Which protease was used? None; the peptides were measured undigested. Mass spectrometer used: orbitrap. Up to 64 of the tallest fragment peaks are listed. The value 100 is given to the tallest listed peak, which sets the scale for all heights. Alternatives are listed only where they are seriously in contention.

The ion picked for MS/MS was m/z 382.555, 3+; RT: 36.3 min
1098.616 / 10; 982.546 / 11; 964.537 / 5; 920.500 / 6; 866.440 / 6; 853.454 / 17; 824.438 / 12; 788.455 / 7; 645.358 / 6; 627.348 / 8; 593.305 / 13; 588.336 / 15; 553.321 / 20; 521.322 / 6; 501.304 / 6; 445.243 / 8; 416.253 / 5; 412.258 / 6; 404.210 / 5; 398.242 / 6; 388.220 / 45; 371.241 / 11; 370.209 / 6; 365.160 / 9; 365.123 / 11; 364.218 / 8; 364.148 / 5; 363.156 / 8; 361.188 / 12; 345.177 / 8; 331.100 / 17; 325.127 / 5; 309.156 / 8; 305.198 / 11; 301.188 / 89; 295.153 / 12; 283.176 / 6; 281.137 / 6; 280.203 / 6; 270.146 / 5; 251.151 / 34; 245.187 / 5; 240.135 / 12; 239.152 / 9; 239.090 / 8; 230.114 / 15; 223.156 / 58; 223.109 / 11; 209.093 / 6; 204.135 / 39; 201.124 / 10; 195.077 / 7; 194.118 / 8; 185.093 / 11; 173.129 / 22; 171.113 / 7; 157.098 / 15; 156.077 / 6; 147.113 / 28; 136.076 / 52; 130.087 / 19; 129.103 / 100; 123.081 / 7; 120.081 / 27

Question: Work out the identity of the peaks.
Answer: 129.103 = y1-18, 130.087 = y1-17, 147.113 = y1, 204.135 = y2, 230.114 = b2, 283.176 = y3-18, 301.188 = y3, 370.209 = y4-18, 388.220 = y4, 416.253 = internal KSLS, 445.243 = b4, 501.304 = y5, 588.336 = y6, 627.348 = b6-18, 645.358 = b6, 788.455 = y8

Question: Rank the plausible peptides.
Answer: TQKSLSLSPGK
Posterior probability: 99%
Competing matches: none

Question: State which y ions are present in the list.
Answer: y1, y2, y3, y4, y5, y6 and y8.

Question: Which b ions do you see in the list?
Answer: b2, b4 and b6.

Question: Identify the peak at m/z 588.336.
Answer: The ion at m/z 588.336 is y6, corresponding to the last 6 residues (SLSPGK), charge 1+.

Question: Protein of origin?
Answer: Immunoglobulin gamma-1 heavy chain (P0DOX5), residues 439 to 449.